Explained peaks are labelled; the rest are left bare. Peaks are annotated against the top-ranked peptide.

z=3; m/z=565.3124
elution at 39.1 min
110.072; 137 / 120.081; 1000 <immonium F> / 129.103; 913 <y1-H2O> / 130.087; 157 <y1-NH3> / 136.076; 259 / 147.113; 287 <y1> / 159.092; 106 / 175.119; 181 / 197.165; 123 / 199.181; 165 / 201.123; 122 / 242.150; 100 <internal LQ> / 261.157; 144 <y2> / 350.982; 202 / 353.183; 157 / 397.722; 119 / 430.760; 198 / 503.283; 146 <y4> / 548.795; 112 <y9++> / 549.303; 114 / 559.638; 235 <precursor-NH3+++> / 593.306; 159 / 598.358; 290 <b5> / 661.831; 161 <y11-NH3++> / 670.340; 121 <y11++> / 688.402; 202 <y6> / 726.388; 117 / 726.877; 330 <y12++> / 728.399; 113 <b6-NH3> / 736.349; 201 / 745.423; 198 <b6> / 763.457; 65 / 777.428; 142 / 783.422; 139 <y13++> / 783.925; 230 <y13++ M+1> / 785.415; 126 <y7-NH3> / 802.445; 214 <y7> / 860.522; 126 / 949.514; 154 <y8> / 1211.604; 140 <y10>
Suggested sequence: KLLQDFFNGKELNK (0.99)
Monoisotopic mass: 1692.9199 Da
Bonds covered: 11 of 13
Precursor neutral mass: 1692.915 Da

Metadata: Organism(s): Homo sapiens. Fragmentation method: HCD.